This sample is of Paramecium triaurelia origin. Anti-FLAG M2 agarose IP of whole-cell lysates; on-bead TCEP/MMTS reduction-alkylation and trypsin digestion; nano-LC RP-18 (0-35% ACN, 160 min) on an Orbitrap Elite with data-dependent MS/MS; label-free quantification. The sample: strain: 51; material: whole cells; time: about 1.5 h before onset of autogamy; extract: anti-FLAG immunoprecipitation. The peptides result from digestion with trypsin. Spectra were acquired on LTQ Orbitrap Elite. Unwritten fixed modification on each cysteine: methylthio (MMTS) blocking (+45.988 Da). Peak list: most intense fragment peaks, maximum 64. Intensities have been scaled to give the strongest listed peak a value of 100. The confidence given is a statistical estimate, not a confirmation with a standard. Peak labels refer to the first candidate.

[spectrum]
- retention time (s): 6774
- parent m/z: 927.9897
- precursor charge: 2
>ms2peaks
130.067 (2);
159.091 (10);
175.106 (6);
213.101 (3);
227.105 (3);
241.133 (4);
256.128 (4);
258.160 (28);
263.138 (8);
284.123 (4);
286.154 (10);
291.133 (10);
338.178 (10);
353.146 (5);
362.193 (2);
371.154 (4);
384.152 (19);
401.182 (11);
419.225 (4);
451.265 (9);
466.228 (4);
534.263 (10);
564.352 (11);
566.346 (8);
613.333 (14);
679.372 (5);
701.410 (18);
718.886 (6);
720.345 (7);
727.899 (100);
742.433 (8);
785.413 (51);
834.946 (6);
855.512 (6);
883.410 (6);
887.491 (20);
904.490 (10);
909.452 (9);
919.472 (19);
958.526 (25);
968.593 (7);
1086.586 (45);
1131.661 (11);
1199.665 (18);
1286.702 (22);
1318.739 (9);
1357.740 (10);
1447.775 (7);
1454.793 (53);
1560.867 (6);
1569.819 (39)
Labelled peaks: 451.27 = y(3)+; 564.35 = y(4)+; 701.41 = y(5)+; 887.49 = y(6)+; 958.53 = y(7)+; 1086.59 = y(8)+; 1199.67 = y(9)+; 1286.70 = y(10)+; 1357.74 = y(11)+; 679.37 = y(11)++; 1454.79 = y(12)+; 727.90 = y(12)++; 1569.82 = y(13)+; 785.41 = y(13)++; 834.95 = y(14)++; 286.15 = b(2)+; 401.18 = b(3)+; 258.16 = a(2)+; 919.47 = prec-NH3++; 256.13 = internal PAS; 284.12 = internal DPA; 371.15 = internal DPAS; 159.09 = imm. W
Peptide call: WVDPASIQAWHLLYR
Posterior probability: 0.99
Mods: none | Precursor mass error: +3.9 ppm | Explained intensity: 72% | Cleavages seen: 12 of 14 | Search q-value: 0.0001 | Measured neutral mass: 1853.965 Da | Residues whose order the peaks leave open: L13-R15